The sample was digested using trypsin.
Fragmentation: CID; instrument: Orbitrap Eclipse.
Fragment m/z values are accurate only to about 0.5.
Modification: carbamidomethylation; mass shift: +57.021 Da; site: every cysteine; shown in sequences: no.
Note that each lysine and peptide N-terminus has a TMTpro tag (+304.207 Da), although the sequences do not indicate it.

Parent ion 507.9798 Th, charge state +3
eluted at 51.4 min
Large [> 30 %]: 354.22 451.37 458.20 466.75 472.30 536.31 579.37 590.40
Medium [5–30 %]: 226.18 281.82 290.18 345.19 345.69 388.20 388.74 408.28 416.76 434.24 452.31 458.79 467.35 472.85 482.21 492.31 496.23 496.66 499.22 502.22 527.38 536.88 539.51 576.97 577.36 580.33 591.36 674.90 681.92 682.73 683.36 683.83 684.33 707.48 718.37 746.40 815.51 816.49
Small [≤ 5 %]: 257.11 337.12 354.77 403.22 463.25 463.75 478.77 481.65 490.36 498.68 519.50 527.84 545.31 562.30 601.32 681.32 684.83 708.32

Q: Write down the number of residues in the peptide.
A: 8 residues long.

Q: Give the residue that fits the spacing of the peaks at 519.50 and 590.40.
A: The observed gap, 70.90, agrees with the residue mass of alanine (A), 71.04.

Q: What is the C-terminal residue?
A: It is lysine (K).

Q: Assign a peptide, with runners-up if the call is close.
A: LTAPQQQK
ID confidence: almost certain, 99%
Other contenders: -

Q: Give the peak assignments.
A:
y1 451.37
y2 579.37
y3 707.48
y3++ 354.22
y5++ 466.75
b2 519.50
b3 590.40
b5 815.51
b5++ 408.28
b6++ 472.30
b7++ 536.31
y1 isotope 452.31
y2 isotope 580.33
b3 isotope 591.36
y3 isotope 708.32
b5 isotope 816.49

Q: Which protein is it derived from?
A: Putative secreted protein (KY5_0310c, A0A291Q1F6), residues 449 to 456.

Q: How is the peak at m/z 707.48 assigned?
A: It is y3 at m/z 707.48: the last 3 residues (QQK), charge 1+.

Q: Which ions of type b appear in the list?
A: b2, b3, b5, b6 and b7.